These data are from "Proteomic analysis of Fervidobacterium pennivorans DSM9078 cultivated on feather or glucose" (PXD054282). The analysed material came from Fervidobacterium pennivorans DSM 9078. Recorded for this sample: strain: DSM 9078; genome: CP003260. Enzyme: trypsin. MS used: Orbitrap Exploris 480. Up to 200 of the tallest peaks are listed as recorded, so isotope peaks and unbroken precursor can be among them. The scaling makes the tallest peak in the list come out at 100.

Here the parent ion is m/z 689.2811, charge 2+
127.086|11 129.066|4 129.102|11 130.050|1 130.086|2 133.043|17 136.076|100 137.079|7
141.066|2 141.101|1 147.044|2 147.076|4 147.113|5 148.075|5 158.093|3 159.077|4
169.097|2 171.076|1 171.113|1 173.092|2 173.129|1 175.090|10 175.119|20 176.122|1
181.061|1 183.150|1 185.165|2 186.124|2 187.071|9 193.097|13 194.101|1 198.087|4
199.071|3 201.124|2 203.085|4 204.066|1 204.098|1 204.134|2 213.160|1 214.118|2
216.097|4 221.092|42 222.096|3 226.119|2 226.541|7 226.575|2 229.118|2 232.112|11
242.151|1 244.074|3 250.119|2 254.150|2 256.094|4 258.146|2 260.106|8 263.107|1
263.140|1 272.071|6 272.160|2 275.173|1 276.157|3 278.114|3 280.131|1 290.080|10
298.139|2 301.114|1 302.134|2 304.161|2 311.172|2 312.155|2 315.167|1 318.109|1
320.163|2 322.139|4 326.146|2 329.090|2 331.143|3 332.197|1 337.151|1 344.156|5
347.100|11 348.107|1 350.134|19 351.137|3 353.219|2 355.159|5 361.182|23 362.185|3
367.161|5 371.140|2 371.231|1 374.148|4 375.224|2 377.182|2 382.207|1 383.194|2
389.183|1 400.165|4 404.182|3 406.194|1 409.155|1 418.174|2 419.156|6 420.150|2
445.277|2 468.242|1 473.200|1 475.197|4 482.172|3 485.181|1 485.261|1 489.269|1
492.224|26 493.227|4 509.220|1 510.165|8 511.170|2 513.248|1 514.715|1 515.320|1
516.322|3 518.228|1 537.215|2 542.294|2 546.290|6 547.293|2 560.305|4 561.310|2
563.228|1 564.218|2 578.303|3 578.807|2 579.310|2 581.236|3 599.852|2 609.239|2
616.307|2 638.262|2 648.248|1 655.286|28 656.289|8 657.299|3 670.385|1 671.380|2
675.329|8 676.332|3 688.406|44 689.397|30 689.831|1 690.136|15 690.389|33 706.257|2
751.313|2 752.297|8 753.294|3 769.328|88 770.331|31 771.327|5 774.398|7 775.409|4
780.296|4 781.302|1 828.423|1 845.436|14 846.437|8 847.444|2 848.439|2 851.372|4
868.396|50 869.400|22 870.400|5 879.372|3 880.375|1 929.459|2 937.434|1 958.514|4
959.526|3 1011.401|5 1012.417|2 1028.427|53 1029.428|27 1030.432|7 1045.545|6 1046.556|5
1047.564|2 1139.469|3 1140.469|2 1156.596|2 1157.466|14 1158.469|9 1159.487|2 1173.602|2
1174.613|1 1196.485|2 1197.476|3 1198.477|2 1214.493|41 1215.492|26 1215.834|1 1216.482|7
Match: YGEC(+57.02)VNYMGER
ID confidence: 99%
Mass error: -0.9 ppm; Share of listed intensity explained: 64%; Cleavages seen: 10 of 10; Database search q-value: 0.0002; Taxon: Fervidobacterium pennivorans; Observed mass: 1376.548 Da
Peak annotations: imm(Y) at 136.076, y6 at 769.328, y8 at 1028.427, y7 at 868.396, b2 at 221.092, y10 at 1214.493, y6 isotope at 770.331, y5 at 655.286, y8 isotope at 1029.428, y4 at 492.224, y10 isotope at 1215.492, y3 at 361.182, y7 isotope at 869.400, y1 at 175.119, b3 at 350.134, imm(C(cam)) at 133.043, y9 at 1157.466, a2 at 193.097, internal C(+57.02)V-28 at 232.112, internal GEC(+57.02) at 347.100, internal EC(+57.02) at 290.080, internal GE at 187.071, y9 isotope at 1158.469, b4 at 510.165, internal C(+57.02)V at 260.106, y5 isotope at 656.289, y6-17 at 752.297, y8 2nd isotope at 1030.432, imm(Y) isotope at 137.079, internal EC(+57.02)-18 at 272.071, y7 2nd isotope at 870.400, y3-17 at 344.156, y6 2nd isotope at 771.327, y8-17 at 1011.401, y4 isotope at 493.227, a3 at 322.139, internal C(+57.02)VN at 374.148, y7-17 at 851.372, internal GE-28 at 159.077, y4-17 at 475.197, b2 isotope at 222.096, y3 isotope at 362.185, y6-17 isotope at 753.294, y9-18 at 1139.469, a4 at 482.172, internal NY at 278.114, b3 isotope at 351.137, a5 at 581.236, y1-17 at 158.093, y2 at 304.161, y9-18 isotope at 1140.469, internal C(+57.02)VNY at 537.215, internal VNY at 377.182, internal VN at 214.118, internal NY-28 at 250.119, y10-18 at 1196.485, internal VN-28 at 186.124, y5-17 at 638.262, b5 at 609.239, internal GEC(+57.02)-18 at 329.090, b4 isotope at 511.170, y6-18 at 751.313, internal NYM at 409.155, a2 isotope at 194.101, y8^2+ at 514.715, y1 isotope at 176.122, internal MGE at 318.109, internal GEC(+57.02) isotope at 348.107
Further peaks fit a co-eluting peptide: AMQSLAVEGNVEK, charge 2, m/z 688.35; its peaks: y1 at 147.113, b2 at 203.085, y2 at 276.157, b3 at 331.143, y3 at 375.224, b4 at 418.174, y4 at 489.269, y5 at 546.290, y6 at 675.329, y7 at 774.398, y8 at 845.436, y9 at 958.514, y10 at 1045.545, y11 at 1173.602